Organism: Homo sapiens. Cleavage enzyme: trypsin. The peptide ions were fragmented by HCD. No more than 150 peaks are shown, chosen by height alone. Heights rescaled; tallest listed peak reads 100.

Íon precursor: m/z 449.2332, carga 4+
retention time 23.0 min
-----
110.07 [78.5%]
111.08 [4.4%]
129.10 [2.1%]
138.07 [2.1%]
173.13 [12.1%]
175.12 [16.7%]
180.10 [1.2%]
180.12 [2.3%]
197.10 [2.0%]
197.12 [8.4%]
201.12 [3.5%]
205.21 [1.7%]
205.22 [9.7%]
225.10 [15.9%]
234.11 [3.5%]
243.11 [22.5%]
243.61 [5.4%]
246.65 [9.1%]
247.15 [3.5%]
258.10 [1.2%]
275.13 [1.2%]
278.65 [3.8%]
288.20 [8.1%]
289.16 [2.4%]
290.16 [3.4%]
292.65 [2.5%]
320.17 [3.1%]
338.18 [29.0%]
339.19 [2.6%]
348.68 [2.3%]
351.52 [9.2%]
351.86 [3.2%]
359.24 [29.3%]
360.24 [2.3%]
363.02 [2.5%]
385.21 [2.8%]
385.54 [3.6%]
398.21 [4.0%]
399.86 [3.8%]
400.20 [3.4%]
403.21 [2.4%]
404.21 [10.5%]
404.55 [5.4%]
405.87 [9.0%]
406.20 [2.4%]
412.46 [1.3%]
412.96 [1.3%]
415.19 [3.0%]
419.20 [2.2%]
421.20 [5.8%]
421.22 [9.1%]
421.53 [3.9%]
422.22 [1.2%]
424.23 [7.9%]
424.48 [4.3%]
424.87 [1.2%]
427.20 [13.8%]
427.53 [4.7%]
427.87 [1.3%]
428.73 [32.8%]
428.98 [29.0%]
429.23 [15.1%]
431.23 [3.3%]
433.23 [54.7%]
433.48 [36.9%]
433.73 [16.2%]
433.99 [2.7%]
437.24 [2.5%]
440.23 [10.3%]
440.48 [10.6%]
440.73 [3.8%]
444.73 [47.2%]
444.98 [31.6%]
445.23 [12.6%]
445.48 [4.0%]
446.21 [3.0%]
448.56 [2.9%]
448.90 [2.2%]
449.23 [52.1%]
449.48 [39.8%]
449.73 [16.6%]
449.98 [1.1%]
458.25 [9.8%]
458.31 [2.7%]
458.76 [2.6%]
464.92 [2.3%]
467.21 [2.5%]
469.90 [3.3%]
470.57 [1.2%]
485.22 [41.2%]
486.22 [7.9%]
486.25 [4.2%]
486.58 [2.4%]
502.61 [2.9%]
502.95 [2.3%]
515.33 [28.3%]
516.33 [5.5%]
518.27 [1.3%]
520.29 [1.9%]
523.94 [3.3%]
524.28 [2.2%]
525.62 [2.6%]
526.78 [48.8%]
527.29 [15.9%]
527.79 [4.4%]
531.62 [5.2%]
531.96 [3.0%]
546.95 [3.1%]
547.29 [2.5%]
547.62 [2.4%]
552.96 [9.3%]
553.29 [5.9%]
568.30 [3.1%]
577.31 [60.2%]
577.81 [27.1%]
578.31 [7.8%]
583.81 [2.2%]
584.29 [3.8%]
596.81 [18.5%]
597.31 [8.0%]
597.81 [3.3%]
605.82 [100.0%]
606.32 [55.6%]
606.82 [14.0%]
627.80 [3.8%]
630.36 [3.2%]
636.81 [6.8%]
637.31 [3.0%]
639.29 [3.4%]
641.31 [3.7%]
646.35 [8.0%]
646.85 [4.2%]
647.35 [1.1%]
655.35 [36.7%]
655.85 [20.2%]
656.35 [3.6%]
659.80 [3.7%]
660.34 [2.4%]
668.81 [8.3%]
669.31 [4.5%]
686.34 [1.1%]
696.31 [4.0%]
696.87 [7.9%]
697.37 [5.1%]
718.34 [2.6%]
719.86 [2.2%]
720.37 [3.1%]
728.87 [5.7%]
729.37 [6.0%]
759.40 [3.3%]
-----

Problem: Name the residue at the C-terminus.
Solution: That is arginine (R).

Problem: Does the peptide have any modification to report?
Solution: Yes, this peptide carries oxidation on M4.

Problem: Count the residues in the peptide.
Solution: The peptide is 16 residues long.

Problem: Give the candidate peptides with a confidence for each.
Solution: {"HSLM[Oxidation]VGTHREDGVALR": "very high, 99%"}

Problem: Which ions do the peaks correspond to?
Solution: 605.82 (y11++); 110.07 (imm(H)); 577.31 (y10++); 606.32 (y11++ isotope); 433.23 (prec-CH4SO++++); 449.23 (prec++++); 526.78 (y9++); 444.73 (prec-H2O++++); 485.22 (b4); 449.48 (prec++++ isotope); 433.48 (prec-CH4SO++++ isotope); 655.35 (y12++); 444.98 (prec-NH3++++); 359.24 (y3); 338.18 (b3); 515.33 (y5); 577.81 (y10++ isotope); 243.11 (b4++); 655.85 (y12++ isotope); 596.81 (y11-H2O++); 175.12 (y1); 449.73 (prec++++ 2nd isotope); 433.73 (prec-CH4SO++++ 2nd isotope); 527.29 (y9++ isotope); 225.10 (b2); 606.82 (y11++ 2nd isotope); 427.20 (b11+++); 445.23 (prec-NH3++++ isotope); 173.13 (int SL-CO); 404.21 (y11+++); 458.25 (y8++); 552.96 (y15+++); 351.52 (y9+++); 421.22 (b4-CH4SO); 668.81 (b12++); 288.20 (y2); 646.35 (y12-H2O++); 597.31 (y11-H2O++ isotope); 486.22 (b4 isotope); 696.87 (y13-CH4SO++); 578.31 (y10++ 2nd isotope); 729.37 (y13++ isotope); 553.29 (y15+++ isotope); 728.87 (y13++); 516.33 (y5 isotope); 243.61 (b4++ isotope); 404.55 (y11+++ isotope); 697.37 (y13-CH4SO++ isotope); 427.53 (b11+++ isotope); 669.31 (b12++ isotope); 111.08 (imm(H) isotope); 527.79 (y9++ 2nd isotope); 646.85 (y12-H2O++ isotope); 486.25 (y13+++); 445.48 (prec-NH3++++ 2nd isotope); 584.29 (b5); 641.31 (b6); 659.80 (b12-H2O++); 656.35 (y12++ 2nd isotope); 385.54 (y10+++ isotope); 234.11 (b4-H2O++); 201.12 (int SL); 759.40 (y7); 523.94 (y14+++); 630.36 (y6); 351.86 (y9+++ isotope); 568.30 (y10-H2O++); 720.37 (y13-H2O++ isotope); 320.17 (b3-H2O); 446.21 (b12+++); 385.21 (y10+++); 458.31 (y4); 433.99 (prec-CH4SO++++ 3rd isotope); 718.34 (b13++); 339.19 (b3 isotope); 458.76 (y8++ isotope); 437.24 (y12+++); 292.65 (b5++); 467.21 (b4-H2O); 486.58 (y13+++ isotope); 360.24 (y3 isotope); 180.12 (y3++); 524.28 (y14+++ isotope); 719.86 (y13-H2O++); 197.10 (a2); 520.29 (b5-CH4SO); 427.87 (b11+++ 2nd isotope); 518.27 (y9-NH3++); 422.22 (b4-CH4SO isotope); 449.98 (prec++++ 3rd isotope); 647.35 (y12-H2O++ 2nd isotope)

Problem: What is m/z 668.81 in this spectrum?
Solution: The peak at m/z 668.81 is the ion b12++, which here means the first 12 residues (HSLMVGTHREDG), charge 2+.

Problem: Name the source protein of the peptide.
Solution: Transcription factor 4 (TCF4, P15884), residues 447 to 462.

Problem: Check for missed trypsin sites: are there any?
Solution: 1, after R9.

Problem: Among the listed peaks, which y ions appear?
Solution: y1, y2, y3, y4, y5, y6, y7, y8, y9, y10, y11, y12, y13, y14 and y15.